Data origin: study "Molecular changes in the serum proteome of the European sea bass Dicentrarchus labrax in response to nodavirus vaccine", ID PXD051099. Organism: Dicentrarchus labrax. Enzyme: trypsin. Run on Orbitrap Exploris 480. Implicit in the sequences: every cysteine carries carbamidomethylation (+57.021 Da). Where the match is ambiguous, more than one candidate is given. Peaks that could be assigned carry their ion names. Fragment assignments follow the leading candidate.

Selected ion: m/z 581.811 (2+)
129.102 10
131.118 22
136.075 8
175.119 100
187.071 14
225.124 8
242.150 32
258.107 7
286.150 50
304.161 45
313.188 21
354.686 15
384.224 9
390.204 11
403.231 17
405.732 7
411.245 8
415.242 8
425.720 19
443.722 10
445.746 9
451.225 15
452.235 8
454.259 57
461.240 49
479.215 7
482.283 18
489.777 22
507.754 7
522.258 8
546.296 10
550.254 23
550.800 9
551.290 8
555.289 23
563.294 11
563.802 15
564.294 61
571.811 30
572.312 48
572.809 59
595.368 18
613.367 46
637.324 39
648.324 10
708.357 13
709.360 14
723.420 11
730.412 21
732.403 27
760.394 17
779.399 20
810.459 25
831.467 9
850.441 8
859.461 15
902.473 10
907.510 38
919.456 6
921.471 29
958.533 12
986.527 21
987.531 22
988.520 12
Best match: unidentified
Precursor neutral mass: 1161.607 Da